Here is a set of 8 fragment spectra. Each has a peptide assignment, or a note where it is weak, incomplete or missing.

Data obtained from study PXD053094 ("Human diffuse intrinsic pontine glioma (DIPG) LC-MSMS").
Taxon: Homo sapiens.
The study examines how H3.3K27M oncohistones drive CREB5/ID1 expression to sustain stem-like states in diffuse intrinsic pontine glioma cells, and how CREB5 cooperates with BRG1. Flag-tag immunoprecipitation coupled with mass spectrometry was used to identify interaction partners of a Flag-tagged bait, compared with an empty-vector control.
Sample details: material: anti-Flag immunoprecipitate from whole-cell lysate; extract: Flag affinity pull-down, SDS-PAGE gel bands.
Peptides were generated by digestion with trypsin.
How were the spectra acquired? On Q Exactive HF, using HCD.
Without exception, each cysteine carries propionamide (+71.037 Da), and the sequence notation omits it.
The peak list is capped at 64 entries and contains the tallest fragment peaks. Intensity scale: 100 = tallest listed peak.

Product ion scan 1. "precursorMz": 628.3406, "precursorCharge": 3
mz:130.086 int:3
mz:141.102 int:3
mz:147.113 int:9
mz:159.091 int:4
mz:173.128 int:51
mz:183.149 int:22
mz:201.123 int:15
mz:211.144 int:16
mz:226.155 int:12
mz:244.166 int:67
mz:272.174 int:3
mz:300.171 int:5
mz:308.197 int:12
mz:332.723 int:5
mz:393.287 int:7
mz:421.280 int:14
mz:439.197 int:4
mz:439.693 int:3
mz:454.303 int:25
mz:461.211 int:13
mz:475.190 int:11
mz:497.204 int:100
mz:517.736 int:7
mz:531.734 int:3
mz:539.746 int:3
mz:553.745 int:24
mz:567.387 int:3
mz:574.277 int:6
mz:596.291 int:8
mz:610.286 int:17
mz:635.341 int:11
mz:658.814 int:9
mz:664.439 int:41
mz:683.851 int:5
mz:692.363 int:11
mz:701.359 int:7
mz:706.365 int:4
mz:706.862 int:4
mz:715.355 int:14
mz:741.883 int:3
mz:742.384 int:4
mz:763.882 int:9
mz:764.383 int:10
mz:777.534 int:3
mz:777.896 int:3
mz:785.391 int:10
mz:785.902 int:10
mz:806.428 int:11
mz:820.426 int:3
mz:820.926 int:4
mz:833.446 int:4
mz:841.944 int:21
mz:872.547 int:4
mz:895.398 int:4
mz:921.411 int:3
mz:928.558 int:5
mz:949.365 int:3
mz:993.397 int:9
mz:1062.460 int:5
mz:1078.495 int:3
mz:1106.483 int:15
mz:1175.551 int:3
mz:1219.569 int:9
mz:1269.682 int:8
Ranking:
  TVLWNPEDLIPLPIPK and a calcium ion in place of two protons (+37.947 Da), position not fixed by the fragments 90%
Fragment annotation: {"y2": 244.166, "a2": 173.128, "y6": 664.439, "y4": 454.303, "IP-28 internal": 183.149, "y14^2": 841.944, "IP internal": 211.144, "b2": 201.123, "b9": 1106.483, "IPLP internal": 421.280, "y2-18": 226.155, "PLP internal": 308.197, "y11^2": 635.341, "y12^2": 692.363, "y1": 147.113, "b8": 993.397, "b10": 1219.569, "y11": 1269.682, "y6^2": 332.723, "y12-17^2": 683.851, "LW internal": 300.171, "imm(W)": 159.091, "LW-28 internal": 272.174, "y5": 567.387, "y1-17": 130.086, "a9": 1078.495}

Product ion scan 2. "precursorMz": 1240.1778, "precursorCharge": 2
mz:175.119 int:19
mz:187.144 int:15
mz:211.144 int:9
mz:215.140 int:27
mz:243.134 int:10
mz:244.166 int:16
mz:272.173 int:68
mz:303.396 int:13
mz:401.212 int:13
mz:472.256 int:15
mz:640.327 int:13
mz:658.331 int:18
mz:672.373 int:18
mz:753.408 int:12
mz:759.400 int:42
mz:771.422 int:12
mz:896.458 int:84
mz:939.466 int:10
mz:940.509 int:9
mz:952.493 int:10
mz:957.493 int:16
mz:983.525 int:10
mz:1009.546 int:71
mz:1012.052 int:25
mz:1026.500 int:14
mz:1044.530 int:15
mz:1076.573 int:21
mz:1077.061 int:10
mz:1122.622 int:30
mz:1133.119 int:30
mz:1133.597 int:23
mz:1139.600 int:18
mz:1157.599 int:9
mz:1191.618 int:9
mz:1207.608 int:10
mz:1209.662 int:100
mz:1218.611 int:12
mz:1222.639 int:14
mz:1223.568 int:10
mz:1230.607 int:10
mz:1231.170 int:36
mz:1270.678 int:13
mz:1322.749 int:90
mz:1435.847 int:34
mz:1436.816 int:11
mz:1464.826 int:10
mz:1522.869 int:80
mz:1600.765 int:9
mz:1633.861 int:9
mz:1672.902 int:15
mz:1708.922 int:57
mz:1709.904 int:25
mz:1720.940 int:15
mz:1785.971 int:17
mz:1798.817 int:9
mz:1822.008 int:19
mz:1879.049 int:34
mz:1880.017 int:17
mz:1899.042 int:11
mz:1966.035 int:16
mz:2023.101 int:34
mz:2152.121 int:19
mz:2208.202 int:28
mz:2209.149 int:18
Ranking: not identified

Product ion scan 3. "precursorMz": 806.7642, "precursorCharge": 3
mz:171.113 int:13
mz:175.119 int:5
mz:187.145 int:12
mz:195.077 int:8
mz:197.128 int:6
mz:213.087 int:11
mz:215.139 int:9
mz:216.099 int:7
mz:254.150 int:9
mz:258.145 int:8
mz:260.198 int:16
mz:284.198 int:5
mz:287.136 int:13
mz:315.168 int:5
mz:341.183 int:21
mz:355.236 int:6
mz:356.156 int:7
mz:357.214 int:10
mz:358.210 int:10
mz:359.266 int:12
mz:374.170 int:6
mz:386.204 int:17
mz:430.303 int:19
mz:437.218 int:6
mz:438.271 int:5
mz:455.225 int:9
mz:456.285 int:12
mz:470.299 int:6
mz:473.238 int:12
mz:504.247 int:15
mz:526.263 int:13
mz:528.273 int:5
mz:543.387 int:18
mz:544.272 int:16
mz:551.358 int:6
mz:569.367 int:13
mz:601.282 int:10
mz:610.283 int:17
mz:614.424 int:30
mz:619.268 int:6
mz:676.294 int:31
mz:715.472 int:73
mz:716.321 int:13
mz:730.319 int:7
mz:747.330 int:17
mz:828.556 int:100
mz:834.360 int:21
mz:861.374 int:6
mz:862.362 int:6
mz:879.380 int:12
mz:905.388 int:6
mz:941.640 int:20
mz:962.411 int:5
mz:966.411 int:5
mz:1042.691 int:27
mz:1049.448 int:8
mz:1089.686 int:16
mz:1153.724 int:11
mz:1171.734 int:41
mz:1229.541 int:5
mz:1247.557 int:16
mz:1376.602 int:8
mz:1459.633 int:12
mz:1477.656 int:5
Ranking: unknown

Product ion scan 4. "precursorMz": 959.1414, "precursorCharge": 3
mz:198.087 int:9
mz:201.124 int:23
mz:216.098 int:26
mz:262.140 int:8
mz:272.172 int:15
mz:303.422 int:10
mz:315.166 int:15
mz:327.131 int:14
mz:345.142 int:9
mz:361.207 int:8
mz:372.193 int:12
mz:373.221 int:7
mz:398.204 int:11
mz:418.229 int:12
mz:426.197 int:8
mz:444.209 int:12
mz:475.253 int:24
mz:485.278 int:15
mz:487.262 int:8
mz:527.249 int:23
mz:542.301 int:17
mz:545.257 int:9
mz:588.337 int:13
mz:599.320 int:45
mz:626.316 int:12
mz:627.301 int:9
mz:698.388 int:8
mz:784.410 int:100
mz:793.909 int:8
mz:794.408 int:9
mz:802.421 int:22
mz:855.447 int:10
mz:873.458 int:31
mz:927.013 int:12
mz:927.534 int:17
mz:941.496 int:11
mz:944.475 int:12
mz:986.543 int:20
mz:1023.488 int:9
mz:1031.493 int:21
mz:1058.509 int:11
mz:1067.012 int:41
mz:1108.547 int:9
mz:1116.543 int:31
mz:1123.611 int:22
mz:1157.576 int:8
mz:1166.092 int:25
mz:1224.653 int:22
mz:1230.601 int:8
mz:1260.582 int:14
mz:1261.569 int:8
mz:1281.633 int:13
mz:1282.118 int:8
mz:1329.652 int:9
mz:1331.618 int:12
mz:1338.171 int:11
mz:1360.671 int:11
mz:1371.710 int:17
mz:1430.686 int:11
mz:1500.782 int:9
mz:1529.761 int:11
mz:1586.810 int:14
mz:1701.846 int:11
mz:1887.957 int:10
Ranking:
  SINTEVVACSVDSQFTHLAW[Oxidation]INTPR 75%
Fragment annotation: {"y6-18": 784.410, "y18^2": 1067.012, "y7": 873.458, "y19^2": 1116.543, "NT internal": 216.098, "y20^2": 1166.092, "b2": 201.124, "b5-18": 527.249, "y10": 1224.653, "y9": 1123.611, "y6": 802.421, "y17^2": 1031.493, "y8": 986.543, "y11": 1371.710, "y2": 272.172, "b3": 315.166, "y13": 1586.810, "NTE-18 internal": 327.131, "NTEV internal": 444.209, "y16^2": 944.475, "b6-18": 626.316, "y14": 1701.846, "y18-17^2": 1058.509, "b4-18": 398.204, "y16": 1887.957, "y7-18": 855.447, "b5": 545.257, "b6-17": 627.301, "y13^2 M+1": 794.408, "NT-18 internal": 198.087, "NTE internal": 345.142, "y23-17^2": 1329.652, "y21^2": 1230.601, "y20-17^2": 1157.576, "y13^2": 793.909, "y4": 487.262, "y3": 373.221}

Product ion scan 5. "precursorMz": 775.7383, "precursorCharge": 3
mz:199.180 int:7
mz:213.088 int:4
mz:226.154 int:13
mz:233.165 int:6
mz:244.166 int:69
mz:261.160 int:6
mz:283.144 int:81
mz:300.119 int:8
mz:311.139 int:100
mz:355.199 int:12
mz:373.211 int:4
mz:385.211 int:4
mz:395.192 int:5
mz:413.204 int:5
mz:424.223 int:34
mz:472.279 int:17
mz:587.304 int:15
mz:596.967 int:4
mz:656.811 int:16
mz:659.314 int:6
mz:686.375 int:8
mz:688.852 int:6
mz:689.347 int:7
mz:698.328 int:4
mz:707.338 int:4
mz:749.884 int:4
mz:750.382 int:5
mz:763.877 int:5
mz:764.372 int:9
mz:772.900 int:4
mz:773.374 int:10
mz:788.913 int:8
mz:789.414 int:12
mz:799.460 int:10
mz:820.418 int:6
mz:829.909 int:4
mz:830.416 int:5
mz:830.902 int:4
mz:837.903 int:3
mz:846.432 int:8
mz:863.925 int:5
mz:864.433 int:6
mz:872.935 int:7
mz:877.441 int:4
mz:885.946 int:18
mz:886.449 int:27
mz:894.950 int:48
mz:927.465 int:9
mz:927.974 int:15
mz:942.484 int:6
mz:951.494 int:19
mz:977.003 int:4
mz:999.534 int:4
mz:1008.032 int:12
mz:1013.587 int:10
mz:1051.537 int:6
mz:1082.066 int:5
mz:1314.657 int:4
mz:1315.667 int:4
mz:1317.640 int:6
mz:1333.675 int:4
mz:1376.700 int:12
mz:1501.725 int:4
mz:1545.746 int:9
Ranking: not identified

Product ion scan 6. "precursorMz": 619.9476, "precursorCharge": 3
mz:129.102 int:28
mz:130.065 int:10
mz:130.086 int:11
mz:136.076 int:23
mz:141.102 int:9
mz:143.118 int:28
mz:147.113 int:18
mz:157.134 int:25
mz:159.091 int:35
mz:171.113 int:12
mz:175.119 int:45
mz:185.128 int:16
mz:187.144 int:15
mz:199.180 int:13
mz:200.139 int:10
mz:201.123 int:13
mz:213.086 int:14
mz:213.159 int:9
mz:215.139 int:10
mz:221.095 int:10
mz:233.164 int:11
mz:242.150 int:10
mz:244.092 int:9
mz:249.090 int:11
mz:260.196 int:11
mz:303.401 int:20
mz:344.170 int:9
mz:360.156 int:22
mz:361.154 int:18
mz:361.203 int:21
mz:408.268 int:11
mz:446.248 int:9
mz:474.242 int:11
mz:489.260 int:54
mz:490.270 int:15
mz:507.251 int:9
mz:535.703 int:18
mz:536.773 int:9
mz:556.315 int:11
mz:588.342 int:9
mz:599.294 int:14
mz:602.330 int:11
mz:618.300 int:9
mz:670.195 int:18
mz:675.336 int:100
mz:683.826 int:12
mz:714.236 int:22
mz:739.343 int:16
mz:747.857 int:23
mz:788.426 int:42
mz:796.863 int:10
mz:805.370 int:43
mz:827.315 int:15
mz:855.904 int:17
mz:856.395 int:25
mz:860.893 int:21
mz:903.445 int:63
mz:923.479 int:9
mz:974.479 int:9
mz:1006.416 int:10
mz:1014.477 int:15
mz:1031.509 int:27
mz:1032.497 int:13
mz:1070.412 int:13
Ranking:
  M[Oxidation]TDQEAIQDLWQWR and a sodium ion in place of a proton (+21.982 Da), position not fixed by the fragments 90%
Fragment annotation: {"y4": 675.336, "y6": 903.445, "y3": 489.260, "y1": 175.119, "y12^2": 805.370, "y5": 788.426, "imm(W)": 159.091, "y7": 1031.509, "AI-28 internal": 157.134, "y11^2": 747.857, "b6": 714.236, "y2": 361.203, "y13^2": 855.904, "y11-17^2": 739.343, "AI internal": 185.128, "b7": 827.315, "y7-17": 1014.477, "b9": 1070.412, "y10^2": 683.826, "b2": 249.090, "IQ internal": 242.150, "a2": 221.095, "y12-17^2": 796.863, "y7-18^2": 507.251, "DQ internal": 244.092, "y2-17": 344.170}

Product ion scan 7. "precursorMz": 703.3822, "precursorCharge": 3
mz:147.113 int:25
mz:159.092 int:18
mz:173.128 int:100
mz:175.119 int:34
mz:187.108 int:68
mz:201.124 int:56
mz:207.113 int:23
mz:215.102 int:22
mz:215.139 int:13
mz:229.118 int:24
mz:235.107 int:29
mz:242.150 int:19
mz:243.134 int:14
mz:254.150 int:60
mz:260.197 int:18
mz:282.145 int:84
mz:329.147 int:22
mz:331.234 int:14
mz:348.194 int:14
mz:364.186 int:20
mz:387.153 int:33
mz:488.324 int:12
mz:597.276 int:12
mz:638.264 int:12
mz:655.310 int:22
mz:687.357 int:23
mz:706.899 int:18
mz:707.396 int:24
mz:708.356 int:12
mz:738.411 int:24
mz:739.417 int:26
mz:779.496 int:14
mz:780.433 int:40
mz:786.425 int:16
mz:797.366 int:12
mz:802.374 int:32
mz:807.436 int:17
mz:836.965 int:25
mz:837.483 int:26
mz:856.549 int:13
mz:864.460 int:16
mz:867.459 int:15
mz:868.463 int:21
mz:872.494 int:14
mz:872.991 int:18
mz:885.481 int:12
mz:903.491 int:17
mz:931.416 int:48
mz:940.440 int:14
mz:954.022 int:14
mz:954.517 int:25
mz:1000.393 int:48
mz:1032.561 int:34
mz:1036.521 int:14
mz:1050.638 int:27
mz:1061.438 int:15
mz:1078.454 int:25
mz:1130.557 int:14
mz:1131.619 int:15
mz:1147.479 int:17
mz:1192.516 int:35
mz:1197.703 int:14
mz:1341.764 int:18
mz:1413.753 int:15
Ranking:
  SLYALFSQFGHVVDIVALK as its M+1 isotope 85%
Modified residues: none
Fragment annotation: {"a2": 173.128, "b2": 201.124, "y14^2": 780.433, "y10": 1050.638, "y1": 147.113, "y17^2 M+1": 954.517, "y13^2 M+1": 707.396, "b3": 364.186, "y16^2 M+1": 872.991, "y13^2": 706.899, "y2": 260.197, "y3": 331.234, "y16^2": 872.494, "y11": 1197.703, "LYA internal": 348.194, "y17^2": 954.022, "y8": 856.549}

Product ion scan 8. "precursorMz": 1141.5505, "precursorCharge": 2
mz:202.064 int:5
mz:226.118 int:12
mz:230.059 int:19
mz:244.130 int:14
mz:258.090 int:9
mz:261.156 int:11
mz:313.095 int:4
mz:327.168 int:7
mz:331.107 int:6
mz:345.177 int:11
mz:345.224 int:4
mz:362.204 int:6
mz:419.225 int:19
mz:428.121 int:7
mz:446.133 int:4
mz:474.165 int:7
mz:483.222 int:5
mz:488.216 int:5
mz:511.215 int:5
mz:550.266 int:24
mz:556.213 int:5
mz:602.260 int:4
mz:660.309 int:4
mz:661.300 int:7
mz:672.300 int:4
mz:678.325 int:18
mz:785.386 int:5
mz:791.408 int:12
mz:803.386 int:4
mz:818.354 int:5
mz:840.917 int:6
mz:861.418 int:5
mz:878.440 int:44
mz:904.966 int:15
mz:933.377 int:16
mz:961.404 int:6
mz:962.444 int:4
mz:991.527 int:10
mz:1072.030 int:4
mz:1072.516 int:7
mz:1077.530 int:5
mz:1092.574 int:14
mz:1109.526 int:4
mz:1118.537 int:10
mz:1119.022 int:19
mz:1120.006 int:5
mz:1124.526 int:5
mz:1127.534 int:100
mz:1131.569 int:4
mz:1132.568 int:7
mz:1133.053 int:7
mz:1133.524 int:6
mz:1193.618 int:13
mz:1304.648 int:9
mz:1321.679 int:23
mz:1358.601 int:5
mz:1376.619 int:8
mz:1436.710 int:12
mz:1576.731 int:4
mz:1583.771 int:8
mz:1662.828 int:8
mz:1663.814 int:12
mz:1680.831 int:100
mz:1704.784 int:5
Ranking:
  M[Oxidation]QTD[Dehydrated]KPFDQTTISLQMGTNK 50%
  M[Oxidation]QT[Dehydrated]DKPFDQTTISLQMGTNK 30%
The fragments leave the site open.
Fragment annotation (top candidate): {"y15": 1680.831, "y8": 878.440, "y5": 550.266, "y12": 1321.679, "y4": 419.225, "y6": 678.325, "y16^2": 904.966, "y10": 1092.574, "y2-17": 244.130, "y11": 1193.618, "D[Dehydrated]K internal": 226.118, "y13": 1436.710, "y15-17": 1663.814, "y7": 791.408, "y2": 261.156, "y3-17": 345.177, "y9": 991.527, "y12-17": 1304.648, "b2-18": 258.090, "y14": 1583.771, "y15-18": 1662.828, "y6-17": 661.300, "TD[Dehydrated]K internal": 327.168, "b4": 474.165, "b8": 961.404, "y3": 362.204, "y15^2": 840.917, "y8-17": 861.418, "PFDQ internal": 488.216, "b5": 602.260, "y6-18": 660.309}